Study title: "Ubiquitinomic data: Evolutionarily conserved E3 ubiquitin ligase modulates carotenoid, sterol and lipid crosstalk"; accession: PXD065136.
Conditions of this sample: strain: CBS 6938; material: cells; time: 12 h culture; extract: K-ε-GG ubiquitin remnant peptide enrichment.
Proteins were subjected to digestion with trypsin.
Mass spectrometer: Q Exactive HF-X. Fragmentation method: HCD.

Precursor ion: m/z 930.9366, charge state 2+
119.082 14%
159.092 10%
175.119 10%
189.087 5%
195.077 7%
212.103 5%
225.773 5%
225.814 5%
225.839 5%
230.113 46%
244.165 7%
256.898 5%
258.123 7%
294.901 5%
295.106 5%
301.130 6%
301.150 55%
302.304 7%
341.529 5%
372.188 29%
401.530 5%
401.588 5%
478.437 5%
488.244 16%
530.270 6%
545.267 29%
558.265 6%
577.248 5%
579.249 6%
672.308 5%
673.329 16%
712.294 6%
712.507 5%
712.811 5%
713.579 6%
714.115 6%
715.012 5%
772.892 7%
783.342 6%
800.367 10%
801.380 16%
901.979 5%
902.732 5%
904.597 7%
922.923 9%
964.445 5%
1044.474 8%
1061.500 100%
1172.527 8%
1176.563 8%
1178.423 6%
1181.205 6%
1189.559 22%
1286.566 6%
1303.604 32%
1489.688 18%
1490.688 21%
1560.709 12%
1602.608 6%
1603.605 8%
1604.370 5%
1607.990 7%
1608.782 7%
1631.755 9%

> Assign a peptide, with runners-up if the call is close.
TQAAWNQPYQQGPSER
P(correct): 99%

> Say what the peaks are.
Imm-W at 159.092; y1 at 175.119; b2-H2O at 212.103; b2 at 230.113; AW internal at 258.123; WN internal at 301.130; b3 at 301.150; b4 at 372.188; y4 at 488.244; a5 at 530.270; y5 at 545.267; b5 at 558.265; b6 at 672.308; y6 at 673.329; b7-NH3 at 783.342; b7 at 800.367; y7 at 801.380; y8 at 964.445; y9-NH3 at 1044.474; y9 at 1061.500; y10-NH3 at 1172.527; y10 at 1189.559; y11-NH3 at 1286.566; y11 at 1303.604; y12 at 1489.688; y12 isotope at 1490.688; y13 at 1560.709; y14 at 1631.755

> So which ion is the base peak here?
The ion y9 accounts for m/z 1061.500: the last 9 residues (PYQQGPSER), charge 1+.

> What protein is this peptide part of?
glycogenin glucosyltransferase (A0A0F7SGF6), residues 775 to 790.

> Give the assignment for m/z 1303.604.
m/z 1303.604 = y11; the last 11 residues (NQPYQQGPSER), charge 1+.